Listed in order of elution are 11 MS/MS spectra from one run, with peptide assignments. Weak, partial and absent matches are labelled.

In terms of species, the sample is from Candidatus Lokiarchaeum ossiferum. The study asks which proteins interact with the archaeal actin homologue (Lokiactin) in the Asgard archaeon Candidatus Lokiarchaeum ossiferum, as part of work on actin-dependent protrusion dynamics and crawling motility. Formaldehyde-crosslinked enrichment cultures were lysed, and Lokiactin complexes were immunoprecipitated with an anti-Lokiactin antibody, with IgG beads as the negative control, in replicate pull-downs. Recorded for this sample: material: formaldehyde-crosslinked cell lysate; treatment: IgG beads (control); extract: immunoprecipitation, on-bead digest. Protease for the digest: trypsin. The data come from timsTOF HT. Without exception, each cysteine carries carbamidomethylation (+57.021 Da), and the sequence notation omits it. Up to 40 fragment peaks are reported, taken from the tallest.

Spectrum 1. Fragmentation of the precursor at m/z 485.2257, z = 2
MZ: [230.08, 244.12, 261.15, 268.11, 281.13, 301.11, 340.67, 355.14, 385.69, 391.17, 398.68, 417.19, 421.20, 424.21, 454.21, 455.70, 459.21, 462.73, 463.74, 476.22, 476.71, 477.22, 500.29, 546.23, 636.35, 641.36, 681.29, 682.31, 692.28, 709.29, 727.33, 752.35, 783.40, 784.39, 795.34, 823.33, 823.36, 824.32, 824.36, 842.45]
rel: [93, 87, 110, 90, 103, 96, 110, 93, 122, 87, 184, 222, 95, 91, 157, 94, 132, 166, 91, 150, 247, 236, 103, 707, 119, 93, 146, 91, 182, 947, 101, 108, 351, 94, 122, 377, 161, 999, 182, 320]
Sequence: RMEEYNK
How sure: high
Fragment assignments: 244.12 (y2-NH3), 261.15 (y2), 417.19 (b3), 424.21 (y3), 476.22 (precursor-H2O++), 476.71 (precursor-NH3++), 546.23 (b4), 681.29 (a5), 682.31 (y5), 692.28 (b5-NH3), 709.29 (b5), 795.34 (y6-H2O), 823.33 (b6)

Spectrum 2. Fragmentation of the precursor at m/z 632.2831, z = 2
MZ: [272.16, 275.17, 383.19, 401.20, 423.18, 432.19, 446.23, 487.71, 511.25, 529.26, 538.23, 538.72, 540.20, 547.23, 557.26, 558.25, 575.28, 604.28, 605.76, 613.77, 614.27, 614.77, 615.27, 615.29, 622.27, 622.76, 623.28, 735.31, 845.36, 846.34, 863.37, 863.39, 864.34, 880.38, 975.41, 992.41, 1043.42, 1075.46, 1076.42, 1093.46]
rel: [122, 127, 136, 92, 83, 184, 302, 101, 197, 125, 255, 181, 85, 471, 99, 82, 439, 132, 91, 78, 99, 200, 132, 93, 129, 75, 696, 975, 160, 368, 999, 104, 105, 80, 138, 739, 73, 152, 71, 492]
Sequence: GLTEQCEGNAGK
How sure: very high
Fragment assignments: 272.16 (b3), 383.19 (b4-H2O), 401.20 (b4), 423.18 (y8-H2O++), 432.19 (y8++), 446.23 (y5), 487.71 (y9-H2O++), 511.25 (b5-H2O), 529.26 (b5), 538.23 (y10-H2O++), 538.72 (y10-NH3++), 547.23 (y10++), 557.26 (y6-H2O), 558.25 (y6-NH3), 575.28 (y6), 623.28 (precursor-H2O++), 735.31 (y7), 845.36 (y8-H2O), 846.34 (y8-NH3), 863.37 (y8), 992.41 (y9), 1043.42 (b10-NH3), 1075.46 (y10-H2O), 1076.42 (y10-NH3), 1093.46 (y10)

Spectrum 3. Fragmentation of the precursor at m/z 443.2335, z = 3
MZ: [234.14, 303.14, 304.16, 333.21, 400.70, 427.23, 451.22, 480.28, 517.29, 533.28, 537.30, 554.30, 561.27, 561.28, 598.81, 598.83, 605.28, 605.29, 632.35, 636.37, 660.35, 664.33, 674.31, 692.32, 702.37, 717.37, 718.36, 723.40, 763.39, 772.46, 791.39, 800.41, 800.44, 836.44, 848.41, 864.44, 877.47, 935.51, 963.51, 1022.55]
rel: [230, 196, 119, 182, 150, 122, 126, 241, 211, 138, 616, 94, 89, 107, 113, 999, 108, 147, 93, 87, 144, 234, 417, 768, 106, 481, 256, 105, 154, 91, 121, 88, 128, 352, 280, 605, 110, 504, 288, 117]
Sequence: MYRPGSVGFVSK
How sure: very high
Fragment assignments: 234.14 (y2), 303.14 (b5++), 304.16 (VGF internal), 333.21 (y3), 451.22 (b3), 480.28 (y4), 517.29 (y10++), 537.30 (y5), 598.83 (y11++), 605.28 (b5), 636.37 (y6), 674.31 (b6-H2O), 692.32 (b6), 723.40 (y7), 763.39 (y8-NH3), 791.39 (b7), 848.41 (b8), 877.47 (y9)

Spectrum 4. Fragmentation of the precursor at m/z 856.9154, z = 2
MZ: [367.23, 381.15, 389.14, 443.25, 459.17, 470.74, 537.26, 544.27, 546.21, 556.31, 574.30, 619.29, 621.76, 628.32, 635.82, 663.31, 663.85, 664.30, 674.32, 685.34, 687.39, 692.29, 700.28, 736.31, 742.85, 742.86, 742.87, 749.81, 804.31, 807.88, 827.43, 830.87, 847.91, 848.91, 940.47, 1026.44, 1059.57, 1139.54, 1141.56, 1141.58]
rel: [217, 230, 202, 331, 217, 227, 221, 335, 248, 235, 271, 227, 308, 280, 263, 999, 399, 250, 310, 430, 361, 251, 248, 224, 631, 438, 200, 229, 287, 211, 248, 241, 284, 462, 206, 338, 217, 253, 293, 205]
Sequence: VEDDITTDHIMPAGAK
How sure: high
Fragment assignments: 443.25 (y5), 459.17 (b4), 574.30 (y6), 685.34 (y13++), 687.39 (y7), 742.86 (y14++), 847.91 (precursor-H2O++), 1026.44 (b9), 1139.54 (b10), 1141.56 (y11)

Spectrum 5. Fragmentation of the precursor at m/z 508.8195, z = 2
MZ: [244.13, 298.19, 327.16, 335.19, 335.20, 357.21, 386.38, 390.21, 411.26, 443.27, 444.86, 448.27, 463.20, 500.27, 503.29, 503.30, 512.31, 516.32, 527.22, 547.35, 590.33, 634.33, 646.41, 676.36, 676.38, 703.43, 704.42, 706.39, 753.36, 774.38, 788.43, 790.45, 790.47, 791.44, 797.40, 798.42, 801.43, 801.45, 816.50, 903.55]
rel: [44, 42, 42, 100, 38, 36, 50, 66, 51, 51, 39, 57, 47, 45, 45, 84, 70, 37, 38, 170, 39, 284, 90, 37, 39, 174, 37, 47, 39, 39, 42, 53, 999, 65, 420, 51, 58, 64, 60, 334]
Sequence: ILSGVVISTK
How sure: very high
Fragment assignments: 244.13 (SGV internal), 335.20 (y3), 357.21 (LSGV internal), 443.27 (y9-H2O++), 448.27 (y4), 547.35 (y5), 646.41 (y6), 703.43 (y7), 790.47 (y8), 903.55 (y9)

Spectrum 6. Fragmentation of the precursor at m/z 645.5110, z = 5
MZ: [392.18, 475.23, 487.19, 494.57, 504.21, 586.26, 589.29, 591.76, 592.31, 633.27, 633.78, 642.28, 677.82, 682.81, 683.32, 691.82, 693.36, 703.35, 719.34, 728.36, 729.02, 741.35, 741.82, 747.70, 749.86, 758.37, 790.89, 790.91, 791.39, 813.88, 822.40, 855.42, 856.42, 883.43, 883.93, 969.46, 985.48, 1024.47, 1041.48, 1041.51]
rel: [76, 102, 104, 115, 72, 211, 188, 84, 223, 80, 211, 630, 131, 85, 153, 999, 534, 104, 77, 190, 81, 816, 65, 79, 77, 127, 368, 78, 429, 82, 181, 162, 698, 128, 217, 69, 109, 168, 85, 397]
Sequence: RHNMKPEECTVVVQGFGNVGQYTCLTAK
How sure: high
Fragment assignments: 494.57 (b12+++), 589.29 (b15+++), 591.76 (b9++), 592.31 (y5), 633.27 (b10-H2O++), 633.78 (b10-NH3++), 642.28 (b10++), 682.81 (b11-H2O++), 683.32 (b11-NH3++), 691.82 (b11++), 693.36 (y6), 728.36 (b19+++), 741.35 (b12++), 749.86 (y14-NH3++), 758.37 (y14++), 790.89 (b13++), 791.39 (b13++ isotope), 813.88 (y15-NH3++), 822.40 (y15++), 856.42 (y7), 883.43 (b15++), 883.93 (b15++ isotope), 985.48 (b17++), 1024.47 (y9-NH3), 1041.51 (y9)

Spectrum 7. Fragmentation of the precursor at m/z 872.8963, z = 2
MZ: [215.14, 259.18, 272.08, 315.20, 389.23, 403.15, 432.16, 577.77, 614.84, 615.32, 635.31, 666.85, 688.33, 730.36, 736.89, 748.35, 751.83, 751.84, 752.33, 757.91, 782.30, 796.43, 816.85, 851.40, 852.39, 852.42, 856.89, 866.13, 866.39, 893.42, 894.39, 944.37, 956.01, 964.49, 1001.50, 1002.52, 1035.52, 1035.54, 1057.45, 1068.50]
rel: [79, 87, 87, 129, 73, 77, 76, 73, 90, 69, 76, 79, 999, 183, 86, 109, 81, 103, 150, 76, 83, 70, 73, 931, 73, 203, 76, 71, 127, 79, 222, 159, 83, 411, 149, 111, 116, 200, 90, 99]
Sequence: LECCFALYGNDINR
How sure: high
Fragment assignments: 215.14 (a2), 688.33 (y6), 751.83 (y12++), 851.40 (y7), 866.39 (a7), 894.39 (b7), 964.49 (y8), 1035.52 (y9), 1057.45 (b8)

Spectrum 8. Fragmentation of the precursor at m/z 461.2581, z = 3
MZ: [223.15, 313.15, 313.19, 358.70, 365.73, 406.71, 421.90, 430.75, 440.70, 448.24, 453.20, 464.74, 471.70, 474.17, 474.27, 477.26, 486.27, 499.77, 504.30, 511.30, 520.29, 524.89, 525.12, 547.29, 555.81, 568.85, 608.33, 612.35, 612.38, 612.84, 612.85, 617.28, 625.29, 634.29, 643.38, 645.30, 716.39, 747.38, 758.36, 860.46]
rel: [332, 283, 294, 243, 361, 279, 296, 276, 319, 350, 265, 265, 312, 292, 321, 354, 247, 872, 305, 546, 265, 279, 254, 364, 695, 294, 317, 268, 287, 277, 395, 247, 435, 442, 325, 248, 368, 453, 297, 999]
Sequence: GTLLHLLNNQMK
How sure: high
Fragment assignments: 365.73 (b7-H2O++), 504.30 (b5-H2O), 547.29 (y9-NH3++), 555.81 (y9++), 612.35 (y10++), 612.85 (y10++ isotope), 617.28 (y5-NH3), 634.29 (y5), 747.38 (y6), 860.46 (y7)

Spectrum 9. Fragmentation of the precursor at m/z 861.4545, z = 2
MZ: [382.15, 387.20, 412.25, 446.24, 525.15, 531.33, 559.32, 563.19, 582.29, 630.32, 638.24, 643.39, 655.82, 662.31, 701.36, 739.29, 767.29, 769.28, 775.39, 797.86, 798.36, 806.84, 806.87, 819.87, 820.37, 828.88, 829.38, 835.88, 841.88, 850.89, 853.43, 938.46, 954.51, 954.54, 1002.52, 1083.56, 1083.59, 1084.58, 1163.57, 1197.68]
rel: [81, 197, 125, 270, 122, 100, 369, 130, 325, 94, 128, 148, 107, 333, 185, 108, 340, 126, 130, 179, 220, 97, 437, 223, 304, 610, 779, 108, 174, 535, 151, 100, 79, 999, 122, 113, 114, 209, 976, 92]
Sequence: IIANFPQYLTEEQR
How sure: high
Fragment assignments: 412.25 (b4), 446.24 (IANF internal), 531.33 (a5), 559.32 (b5), 582.29 (y9++), 655.82 (y10++), 662.31 (y5), 775.39 (y6), 938.46 (y7), 1163.57 (y9)
Probable co-eluting peptide: FGCCLEPVDALNVAR, 2+, precursor 860.91. Ions: 638.24 (b5), 643.39 (y6), 767.29 (b6), 954.54 (y9)

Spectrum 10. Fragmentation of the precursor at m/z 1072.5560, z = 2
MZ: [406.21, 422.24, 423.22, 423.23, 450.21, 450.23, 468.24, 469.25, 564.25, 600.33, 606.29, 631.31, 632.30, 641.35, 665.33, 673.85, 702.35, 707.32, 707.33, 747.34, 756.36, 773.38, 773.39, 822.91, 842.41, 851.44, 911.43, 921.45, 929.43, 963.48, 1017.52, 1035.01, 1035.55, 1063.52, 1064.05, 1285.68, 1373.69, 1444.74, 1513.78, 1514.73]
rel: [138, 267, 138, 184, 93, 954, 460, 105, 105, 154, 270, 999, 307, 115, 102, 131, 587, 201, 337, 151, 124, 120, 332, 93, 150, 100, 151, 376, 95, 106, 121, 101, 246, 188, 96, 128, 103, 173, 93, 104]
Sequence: TLGLDEIGYAFLHNPNELK
How sure: low
Fragment assignments: 600.33 (y5), 822.91 (y14++), 851.44 (y7), 1064.05 (precursor-NH3++)

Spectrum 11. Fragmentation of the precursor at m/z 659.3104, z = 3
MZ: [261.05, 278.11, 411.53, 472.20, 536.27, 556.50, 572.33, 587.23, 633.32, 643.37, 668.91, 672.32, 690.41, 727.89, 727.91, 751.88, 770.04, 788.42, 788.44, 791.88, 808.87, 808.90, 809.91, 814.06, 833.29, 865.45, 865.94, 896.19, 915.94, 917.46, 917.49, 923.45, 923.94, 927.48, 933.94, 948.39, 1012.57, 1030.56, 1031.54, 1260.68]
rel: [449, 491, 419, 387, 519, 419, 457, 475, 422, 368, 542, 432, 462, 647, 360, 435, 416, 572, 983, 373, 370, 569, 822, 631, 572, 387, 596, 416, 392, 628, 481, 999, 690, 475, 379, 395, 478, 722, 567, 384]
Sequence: MDLDENDILEYLIHDK
How sure: high
Fragment assignments: 572.33 (y9++), 788.42 (y6), 808.90 (y13++), 833.29 (b7), 865.45 (y14++), 917.46 (y7), 1030.56 (y8)